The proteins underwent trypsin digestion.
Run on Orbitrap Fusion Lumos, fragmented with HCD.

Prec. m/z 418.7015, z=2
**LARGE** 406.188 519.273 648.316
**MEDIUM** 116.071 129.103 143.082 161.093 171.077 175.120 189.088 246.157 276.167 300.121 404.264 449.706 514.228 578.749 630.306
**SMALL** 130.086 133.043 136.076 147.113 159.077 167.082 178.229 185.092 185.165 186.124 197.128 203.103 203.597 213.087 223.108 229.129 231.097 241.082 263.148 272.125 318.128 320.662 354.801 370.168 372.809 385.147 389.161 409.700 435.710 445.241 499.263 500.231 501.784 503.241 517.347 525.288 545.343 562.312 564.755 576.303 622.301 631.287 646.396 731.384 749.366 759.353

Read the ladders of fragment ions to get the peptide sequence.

Neutral mass 835.388 Da (precursor m/z 418.7015, 2+).

y ions read from the C-terminal end; the starting point is water plus a proton (19.018):
y1 175.120: +156.102 = R
y2 246.157: +71.037 = A
y3 406.188: +160.031 = C(+57.02)
y4 519.273: +113.085 = L/I
y5 648.316: +129.043 = E
y6 749.366: +101.050 = T
End of the y ladder to MH+: 87.03 = S

b series read N-terminus first; origin at a proton (1.007):
b2 189.088: +188.081 = a mass that would fit G + M, or S + T
b3 318.128: +129.040 = E

Answer: the peptide is STELC(cam)AR, with calculated mass 835.386 Da. These steps cannot tell L from I.

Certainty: 99%
Peak identities:
  133.043 imm C(cam)
  161.093 a2
  171.077 b2-H2O
  175.120 y1
  189.088 b2
  203.103 int(TE-CO)
  213.087 int(TE-H2O)
  229.129 y2-NH3
  231.097 int(TE)
  246.157 y2
  300.121 b3-H2O
  318.128 b3
  389.161 y3-NH3
  406.188 y3
  409.700 parent-H2O^2
  519.273 y4
  630.306 y5-H2O
  631.287 y5-NH3
  648.316 y5
  749.366 y6